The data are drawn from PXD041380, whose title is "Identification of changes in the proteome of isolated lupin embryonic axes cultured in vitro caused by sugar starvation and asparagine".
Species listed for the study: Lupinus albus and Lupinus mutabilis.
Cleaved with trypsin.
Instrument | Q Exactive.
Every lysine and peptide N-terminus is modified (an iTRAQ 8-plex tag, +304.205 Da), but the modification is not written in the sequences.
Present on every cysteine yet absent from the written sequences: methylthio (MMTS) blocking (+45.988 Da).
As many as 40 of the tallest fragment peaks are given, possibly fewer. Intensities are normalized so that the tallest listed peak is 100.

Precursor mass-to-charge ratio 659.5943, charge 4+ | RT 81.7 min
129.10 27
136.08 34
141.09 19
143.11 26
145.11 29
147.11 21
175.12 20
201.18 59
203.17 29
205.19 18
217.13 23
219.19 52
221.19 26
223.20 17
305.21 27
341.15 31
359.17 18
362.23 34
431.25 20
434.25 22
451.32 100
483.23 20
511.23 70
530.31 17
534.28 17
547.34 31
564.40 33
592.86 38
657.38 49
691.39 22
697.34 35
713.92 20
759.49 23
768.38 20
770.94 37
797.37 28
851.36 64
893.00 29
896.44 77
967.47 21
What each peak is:
y1 451.32
y5²⁺ 592.86
y6²⁺ 657.38
y7²⁺ 713.92
y8²⁺ 770.94
y10²⁺ 893.00
b1 362.23
b2 511.23
b5 851.36
a2 483.23
int PFN 359.17
whole tag 305.21
Possible sequences:
1. GCPQDPFNLEGDEKK (99%)
Elemental formula: C93[13C]21H183N28[15N]3O35S2
Calculated monoisotopic mass: 2634.3550 Da
Precursor error: -2.6 ppm
Cleavages seen: 8 of 14
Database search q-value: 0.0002
Precursor neutral mass: 2634.348 Da
Stretches of unproven order: P3-D5, P6-F7, G11-K14